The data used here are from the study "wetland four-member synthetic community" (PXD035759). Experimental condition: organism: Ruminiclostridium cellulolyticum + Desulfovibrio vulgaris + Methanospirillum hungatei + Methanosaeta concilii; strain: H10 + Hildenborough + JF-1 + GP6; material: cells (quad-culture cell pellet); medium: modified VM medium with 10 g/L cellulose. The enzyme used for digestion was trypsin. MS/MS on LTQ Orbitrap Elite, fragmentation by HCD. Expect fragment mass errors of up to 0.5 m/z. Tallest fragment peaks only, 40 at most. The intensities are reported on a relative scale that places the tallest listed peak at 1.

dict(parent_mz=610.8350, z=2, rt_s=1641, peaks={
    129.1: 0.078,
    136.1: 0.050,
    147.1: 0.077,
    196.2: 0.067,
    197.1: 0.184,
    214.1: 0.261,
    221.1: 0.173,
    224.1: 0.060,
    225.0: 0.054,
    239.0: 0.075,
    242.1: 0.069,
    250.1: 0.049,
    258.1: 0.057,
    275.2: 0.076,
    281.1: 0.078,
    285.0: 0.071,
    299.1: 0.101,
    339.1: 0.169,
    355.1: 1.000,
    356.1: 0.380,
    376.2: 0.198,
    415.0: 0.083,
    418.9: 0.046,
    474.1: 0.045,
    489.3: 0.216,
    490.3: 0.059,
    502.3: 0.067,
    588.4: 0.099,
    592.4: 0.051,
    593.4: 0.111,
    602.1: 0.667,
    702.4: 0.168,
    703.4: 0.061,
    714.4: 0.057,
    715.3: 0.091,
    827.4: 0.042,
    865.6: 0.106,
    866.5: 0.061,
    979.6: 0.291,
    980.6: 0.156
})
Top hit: QINYNVLTQK (secure)
PTMs: none
Molecular formula: C54H89N15O17
Share of listed intensity explained: 55%
Protein: Uncharacterized protein (Ccel_0636, B8I793)
Precursor neutral mass: 1219.655 Da
Fragment annotation: 602.1 is p-H2O++, 979.6 is y8, 214.1 is a2, 489.3 is y4, 376.2 is y3, 339.1 is b3-NH3, 702.4 is y6, 980.6 is y8 isotope, 865.6 is y7, 588.4 is y5, 715.3 is b6-NH3, 129.1 is y1-H2O, 147.1 is y1, 275.2 is y2, 242.1 is b2, 502.3 is b4-NH3, 703.4 is y6 isotope, 866.5 is y7 isotope, 224.1 is b2-H2O, 258.1 is y2-NH3, 714.4 is b6-H2O, 136.1 is imm(Y), 827.4 is b7-H2O